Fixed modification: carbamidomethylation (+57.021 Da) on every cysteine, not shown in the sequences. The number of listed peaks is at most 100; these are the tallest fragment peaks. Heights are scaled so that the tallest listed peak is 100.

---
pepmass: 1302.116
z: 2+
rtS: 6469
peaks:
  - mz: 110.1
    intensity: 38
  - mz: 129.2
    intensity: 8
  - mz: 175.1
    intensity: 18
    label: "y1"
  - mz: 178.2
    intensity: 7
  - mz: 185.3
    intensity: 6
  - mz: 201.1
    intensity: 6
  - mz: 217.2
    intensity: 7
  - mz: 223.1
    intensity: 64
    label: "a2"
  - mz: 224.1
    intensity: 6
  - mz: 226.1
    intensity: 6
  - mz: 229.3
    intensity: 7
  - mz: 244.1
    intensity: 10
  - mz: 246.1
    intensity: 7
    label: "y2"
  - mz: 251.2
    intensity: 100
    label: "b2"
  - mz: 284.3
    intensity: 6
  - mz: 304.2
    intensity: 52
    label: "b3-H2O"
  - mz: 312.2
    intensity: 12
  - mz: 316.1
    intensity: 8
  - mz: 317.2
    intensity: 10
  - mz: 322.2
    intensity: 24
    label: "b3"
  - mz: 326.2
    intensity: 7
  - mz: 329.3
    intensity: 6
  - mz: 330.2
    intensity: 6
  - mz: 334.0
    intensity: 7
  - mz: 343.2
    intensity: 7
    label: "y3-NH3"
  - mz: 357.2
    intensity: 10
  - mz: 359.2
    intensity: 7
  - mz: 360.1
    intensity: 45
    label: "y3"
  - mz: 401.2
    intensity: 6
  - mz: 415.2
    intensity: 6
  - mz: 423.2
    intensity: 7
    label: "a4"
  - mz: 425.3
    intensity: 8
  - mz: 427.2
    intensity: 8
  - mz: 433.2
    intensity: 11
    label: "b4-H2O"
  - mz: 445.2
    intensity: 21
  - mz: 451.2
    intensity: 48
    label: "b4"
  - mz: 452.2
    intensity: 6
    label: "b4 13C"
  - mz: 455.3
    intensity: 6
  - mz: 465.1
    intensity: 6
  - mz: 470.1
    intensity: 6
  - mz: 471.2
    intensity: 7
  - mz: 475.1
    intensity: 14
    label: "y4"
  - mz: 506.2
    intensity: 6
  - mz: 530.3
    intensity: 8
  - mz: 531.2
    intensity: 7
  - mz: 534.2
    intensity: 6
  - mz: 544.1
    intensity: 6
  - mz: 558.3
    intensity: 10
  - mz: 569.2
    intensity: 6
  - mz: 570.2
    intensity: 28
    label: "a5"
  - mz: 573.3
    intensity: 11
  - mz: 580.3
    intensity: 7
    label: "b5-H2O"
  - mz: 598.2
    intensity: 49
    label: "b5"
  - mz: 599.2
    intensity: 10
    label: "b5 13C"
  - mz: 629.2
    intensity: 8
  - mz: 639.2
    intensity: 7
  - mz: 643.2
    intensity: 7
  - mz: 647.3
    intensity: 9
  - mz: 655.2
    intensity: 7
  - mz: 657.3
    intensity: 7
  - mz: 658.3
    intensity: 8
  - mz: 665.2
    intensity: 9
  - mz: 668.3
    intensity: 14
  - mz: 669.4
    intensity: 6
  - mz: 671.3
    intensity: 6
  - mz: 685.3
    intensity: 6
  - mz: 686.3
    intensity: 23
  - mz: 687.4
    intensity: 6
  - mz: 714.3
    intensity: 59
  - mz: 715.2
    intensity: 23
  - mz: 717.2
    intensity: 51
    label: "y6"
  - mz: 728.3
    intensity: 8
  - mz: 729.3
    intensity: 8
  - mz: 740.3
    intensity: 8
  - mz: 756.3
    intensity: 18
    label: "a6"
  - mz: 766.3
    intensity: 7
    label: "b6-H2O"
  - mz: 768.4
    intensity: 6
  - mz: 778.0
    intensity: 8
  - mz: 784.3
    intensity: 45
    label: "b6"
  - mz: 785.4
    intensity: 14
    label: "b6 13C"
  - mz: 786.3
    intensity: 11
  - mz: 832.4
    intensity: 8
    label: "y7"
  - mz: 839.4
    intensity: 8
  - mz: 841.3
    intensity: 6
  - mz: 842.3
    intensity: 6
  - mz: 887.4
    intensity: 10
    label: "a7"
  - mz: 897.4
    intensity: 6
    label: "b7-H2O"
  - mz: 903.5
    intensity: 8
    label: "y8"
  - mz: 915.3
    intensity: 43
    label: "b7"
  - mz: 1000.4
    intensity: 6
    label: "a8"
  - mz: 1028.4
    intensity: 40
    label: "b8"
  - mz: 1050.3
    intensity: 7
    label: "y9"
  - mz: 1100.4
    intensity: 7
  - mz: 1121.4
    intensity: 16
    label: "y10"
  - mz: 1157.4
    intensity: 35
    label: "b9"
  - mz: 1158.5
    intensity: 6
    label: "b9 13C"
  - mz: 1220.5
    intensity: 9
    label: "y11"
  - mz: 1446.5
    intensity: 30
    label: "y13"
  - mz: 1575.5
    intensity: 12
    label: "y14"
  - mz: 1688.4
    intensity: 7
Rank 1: HLAEFWMLEPEVAFADLEDNAR
Chance of being right: 99%
PTMs: none; Elemental formula: C118H171N29O36S; Intensity explained: 59%; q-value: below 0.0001; Stretches of unproven order: H1-L2, P10-E11, L17-E18

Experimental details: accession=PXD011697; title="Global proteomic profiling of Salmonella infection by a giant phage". Sample origin: Salmonella phage SPN3US. Sample conditions: material: cells; medium: M9CA medium with glucose. The proteins underwent trypsin digestion. The data come from Orbitrap Fusion Lumos. Expect fragment mass errors of up to 0.5 m/z.